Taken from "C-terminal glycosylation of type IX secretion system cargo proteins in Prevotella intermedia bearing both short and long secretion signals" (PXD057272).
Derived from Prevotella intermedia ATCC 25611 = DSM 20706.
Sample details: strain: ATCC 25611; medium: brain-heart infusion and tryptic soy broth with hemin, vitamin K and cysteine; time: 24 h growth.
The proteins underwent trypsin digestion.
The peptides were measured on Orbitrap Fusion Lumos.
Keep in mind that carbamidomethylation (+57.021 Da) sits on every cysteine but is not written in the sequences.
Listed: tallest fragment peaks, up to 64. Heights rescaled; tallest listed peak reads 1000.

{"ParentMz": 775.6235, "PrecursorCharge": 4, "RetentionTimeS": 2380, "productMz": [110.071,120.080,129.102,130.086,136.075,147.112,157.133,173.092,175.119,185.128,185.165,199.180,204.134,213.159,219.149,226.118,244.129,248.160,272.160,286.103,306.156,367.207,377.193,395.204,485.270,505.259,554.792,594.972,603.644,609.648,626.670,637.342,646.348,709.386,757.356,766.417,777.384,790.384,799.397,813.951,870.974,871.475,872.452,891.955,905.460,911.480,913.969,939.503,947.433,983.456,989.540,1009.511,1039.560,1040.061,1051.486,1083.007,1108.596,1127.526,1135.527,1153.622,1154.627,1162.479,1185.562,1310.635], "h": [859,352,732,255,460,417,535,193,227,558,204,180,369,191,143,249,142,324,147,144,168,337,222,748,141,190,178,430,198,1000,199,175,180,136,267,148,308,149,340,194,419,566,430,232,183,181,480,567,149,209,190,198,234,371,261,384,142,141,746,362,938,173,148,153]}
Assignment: IASSEATAVPAHAGESYFSDVHYNSFITK - 0.90
Mods: none
Error: +0.9 ppm
Explained intensity: 41%
Bond coverage: 13 of 28
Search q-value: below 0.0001
From protein: Porin (CTM59_04735, A0A2M8TNA0)
Residues: 281-309
Observed mass: 3098.465 Da
Residues the ladder does not order: I1-A2, S4-A8, P10-A11, H12-A13, G14-F18, S19-D20, N24-I27
Peaks accounted for:
110.07,imm. H
120.08,imm. F
129.10,y1-H2O
130.09,y1-NH3
136.08,imm. Y
147.11,y1
157.13,a2
185.13,b2
226.12,internal ATA-H2O
244.13,internal ATA
248.16,y2
272.16,b3
306.16,internal PAH
377.19,internal PAHA
505.26,y8(2+)
554.79,y9(2+)
709.39,y6
757.36,y20(3+)
790.38,y21(3+)
872.45,y7
947.43,y16(2+)
1009.51,y8
1051.49,y18(2+)
1135.53,y20(2+)
1310.64,y11